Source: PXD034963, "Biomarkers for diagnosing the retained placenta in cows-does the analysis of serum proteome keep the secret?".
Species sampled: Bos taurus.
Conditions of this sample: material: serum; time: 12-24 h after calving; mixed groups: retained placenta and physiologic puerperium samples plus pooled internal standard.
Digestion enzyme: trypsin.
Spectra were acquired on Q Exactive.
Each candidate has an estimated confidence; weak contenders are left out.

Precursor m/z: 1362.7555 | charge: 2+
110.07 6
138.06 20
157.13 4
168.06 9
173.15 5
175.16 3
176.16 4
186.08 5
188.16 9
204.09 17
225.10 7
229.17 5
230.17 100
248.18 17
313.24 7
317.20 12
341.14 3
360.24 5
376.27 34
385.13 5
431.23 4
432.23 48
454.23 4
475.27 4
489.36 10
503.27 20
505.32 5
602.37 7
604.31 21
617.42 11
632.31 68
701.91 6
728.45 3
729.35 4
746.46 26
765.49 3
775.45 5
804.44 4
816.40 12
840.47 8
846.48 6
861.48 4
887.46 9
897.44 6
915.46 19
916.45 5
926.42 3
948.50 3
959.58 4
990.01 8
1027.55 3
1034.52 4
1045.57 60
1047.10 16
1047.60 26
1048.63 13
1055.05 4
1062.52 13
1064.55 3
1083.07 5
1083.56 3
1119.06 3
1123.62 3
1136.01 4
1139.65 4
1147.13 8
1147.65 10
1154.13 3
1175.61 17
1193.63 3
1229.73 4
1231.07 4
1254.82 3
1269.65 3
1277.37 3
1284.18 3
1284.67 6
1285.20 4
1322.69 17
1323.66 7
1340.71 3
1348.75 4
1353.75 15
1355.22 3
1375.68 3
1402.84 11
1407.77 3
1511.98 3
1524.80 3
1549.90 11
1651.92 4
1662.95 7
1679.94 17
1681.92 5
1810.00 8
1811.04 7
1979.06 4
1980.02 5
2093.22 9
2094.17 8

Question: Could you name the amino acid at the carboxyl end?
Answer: K, lysine.

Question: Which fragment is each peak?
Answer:
  376.27 y1 +K(tmt)
  489.36 y2 +L
  617.42 y3 +Q
  746.46 y4 +E
  861.48 y5 +D
  948.50 y6 +S
  1045.57 y7 +P
  1402.84 y8 +K(tmt)
  1549.90 y9 +F
  775.45 y9++
  2093.22 y14
  1047.10 y14++
  1147.13 y16++ +AE
  317.20 b1 +(tmt)-S
  432.23 b2 +D
  503.27 b3 +A
  632.31 b4 +E
  729.35 b5 +P
  816.40 b6 +S
  915.46 b7 +V
  1062.52 b8 +F
  1175.61 b9 +L
  1322.69 b10 +F
  1679.94 b11 +K(tmt)
  840.47 b11++
  1979.06 b14 +PSD
  990.01 b14++
  728.45 y4-H2O
  1027.55 y7-H2O
  897.44 b7-H2O
  475.27 a3
  604.31 a4
  887.46 a7
  1353.75 precursor-H2O++
  431.23 internal PSVF
  765.49 internal FLFK(tmt)
  230.17 whole tag
  1047.60 y14++ isotope

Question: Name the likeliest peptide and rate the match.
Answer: (tmt)-SDAEPSVFLFK(tmt)PSDEQLK(tmt)
Certainty: 99%

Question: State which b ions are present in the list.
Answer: b1, b2, b3, b4, b5, b6, b7, b8, b9, b10, b11 and b14.

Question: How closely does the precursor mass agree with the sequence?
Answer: From the calculated m/z, 1362.7568, an error of -0.9 ppm follows.

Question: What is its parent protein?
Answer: IGK protein (IGK, Q05B55), residues 134 to 151.